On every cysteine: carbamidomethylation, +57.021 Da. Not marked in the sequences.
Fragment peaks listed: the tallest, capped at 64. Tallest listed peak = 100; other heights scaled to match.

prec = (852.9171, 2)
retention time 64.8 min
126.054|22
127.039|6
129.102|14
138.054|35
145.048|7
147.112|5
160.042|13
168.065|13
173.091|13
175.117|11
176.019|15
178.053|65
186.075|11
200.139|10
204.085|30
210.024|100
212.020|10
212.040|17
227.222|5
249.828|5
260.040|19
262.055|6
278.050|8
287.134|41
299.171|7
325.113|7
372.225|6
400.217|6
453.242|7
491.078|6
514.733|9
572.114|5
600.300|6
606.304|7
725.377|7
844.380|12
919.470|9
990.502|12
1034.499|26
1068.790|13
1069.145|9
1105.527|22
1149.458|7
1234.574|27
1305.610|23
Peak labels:
147.112: y1 +K
919.470: y8
1034.499: y9 +N[Deamidated]
1105.527: y10 +A
1234.574: y11 +E
1305.610: y12 +A
173.091: b2 +TA
287.134: b3 +N
400.217: b4 +L
600.300: b6 +AE
129.102: y1-H2O
453.242: b5-H2O
372.225: a4
299.171: int. ANL
Proposed peptides:
* TANLAEAN[Deamidated]ASEEDKIK (confidence 0.98)
Mods: deamidation on N8
Calculated monoisotopic mass: 1703.8214 Da
Bond coverage: 8 of 15
Observed mass: 1703.820 Da
Stretches of unproven order: T1-A2, A9-I15

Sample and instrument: Species listed for the study: Homo sapiens and Mus musculus. The protease here was trypsin. The spectra were recorded on Q Exactive.